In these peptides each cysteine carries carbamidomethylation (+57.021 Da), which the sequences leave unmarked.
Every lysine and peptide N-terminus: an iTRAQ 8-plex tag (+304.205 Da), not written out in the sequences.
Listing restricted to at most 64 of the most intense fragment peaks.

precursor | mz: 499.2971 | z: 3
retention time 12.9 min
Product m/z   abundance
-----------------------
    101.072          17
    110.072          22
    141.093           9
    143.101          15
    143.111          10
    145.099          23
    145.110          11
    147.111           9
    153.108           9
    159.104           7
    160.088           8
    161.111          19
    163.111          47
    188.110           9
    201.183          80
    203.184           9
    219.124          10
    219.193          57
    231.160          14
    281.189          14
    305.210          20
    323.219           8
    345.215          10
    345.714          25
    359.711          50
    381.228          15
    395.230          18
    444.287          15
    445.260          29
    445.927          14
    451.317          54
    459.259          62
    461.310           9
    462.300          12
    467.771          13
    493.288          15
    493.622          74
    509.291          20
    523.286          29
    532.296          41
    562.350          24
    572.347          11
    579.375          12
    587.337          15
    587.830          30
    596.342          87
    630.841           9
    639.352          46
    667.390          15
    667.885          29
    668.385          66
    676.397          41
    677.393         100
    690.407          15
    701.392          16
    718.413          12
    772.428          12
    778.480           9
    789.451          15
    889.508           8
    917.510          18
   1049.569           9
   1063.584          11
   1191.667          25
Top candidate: RQEAQQK
Posterior probability: 99%
Mods: only the fixed ones
Formula: C49[13C]14H110N20[15N]2O19
Precursor mass error: -2.2 ppm
Backbone bonds with an ion: 5 of 6
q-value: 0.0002
Measured neutral mass: 1494.869 Da
Order not shown by the fragments: Q2-E3
Peak annotations:
451.317	y1+
579.375	y2+
461.310	b1+
231.160	b1++
718.413	b3+
359.711	b3++
789.451	b4+
395.230	b4++
917.510	b5+
459.259	b5++
523.286	b6++
562.350	y2-NH3+
381.228	y4-NH3++
889.508	y5-H2O+
445.260	y5-H2O++
572.347	b2-NH3+
701.392	b3-NH3+
772.428	b4-NH3+
493.288	precursor-H2O+++
493.622	precursor-NH3+++
101.072	Imm-Q
305.210	tag ion

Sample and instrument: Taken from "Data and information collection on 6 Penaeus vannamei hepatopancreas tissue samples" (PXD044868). Species: Penaeus vannamei. Protease for the digest: trypsin. Data acquired on Q Exactive HF.